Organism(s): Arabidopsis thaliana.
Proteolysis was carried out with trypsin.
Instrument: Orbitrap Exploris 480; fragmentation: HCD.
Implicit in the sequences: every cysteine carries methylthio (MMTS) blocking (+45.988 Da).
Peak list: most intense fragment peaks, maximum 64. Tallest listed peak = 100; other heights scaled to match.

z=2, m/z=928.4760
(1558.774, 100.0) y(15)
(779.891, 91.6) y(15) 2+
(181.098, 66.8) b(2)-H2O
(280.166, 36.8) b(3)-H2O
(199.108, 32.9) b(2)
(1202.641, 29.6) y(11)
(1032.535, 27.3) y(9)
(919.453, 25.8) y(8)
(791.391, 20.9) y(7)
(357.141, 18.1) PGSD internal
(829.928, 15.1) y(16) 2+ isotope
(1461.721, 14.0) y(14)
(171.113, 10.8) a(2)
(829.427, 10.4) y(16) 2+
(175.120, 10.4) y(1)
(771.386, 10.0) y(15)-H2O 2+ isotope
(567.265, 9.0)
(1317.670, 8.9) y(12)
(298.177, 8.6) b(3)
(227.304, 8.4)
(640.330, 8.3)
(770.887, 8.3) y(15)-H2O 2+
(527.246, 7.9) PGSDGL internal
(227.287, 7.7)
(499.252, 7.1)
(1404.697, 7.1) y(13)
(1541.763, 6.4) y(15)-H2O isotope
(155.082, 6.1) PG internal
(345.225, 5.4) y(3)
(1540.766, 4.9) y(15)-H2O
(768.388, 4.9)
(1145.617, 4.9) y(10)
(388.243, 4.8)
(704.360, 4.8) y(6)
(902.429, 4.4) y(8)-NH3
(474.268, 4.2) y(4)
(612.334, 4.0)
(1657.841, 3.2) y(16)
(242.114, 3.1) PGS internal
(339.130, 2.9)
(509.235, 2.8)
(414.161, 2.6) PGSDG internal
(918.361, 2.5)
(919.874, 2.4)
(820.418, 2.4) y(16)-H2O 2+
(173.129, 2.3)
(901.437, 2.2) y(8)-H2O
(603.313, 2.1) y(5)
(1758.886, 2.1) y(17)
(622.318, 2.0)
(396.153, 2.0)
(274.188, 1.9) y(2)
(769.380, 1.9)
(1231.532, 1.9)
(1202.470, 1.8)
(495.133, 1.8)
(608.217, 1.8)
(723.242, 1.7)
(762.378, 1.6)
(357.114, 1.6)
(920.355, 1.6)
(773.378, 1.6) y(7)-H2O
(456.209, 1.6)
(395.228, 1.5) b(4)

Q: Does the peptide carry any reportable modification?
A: None.

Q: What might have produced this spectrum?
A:
1) PTVPGSDGLLQSTEEAVR (firm, 99%)

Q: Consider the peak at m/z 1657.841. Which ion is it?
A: mz=1657.841; ion=y(16); description=the last 16 residues (VPGSDGLLQSTEEAVR), charge 1+

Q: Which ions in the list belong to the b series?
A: b2, b3 and b4.